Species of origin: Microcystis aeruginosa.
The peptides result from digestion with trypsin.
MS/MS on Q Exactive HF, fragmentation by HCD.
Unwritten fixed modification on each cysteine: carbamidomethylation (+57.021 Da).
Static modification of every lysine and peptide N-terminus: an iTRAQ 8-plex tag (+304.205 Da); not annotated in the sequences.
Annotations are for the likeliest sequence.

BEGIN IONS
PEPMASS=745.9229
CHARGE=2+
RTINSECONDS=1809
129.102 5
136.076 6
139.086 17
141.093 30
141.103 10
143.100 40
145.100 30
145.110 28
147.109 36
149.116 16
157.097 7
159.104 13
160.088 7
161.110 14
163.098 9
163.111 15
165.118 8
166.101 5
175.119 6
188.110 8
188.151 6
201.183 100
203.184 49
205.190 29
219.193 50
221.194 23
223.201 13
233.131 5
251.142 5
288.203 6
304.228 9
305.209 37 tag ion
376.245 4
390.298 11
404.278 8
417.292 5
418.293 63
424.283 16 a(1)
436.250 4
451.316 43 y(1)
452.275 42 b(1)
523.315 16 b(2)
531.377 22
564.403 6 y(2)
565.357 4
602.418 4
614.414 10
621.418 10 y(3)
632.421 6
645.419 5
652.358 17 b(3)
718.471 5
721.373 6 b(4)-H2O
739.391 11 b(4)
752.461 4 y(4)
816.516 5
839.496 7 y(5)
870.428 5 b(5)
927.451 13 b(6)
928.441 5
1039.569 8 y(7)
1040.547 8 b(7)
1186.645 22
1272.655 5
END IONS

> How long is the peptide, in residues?
Peptide length = 8 residues.

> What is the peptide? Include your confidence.
FAESMGLK (0.99)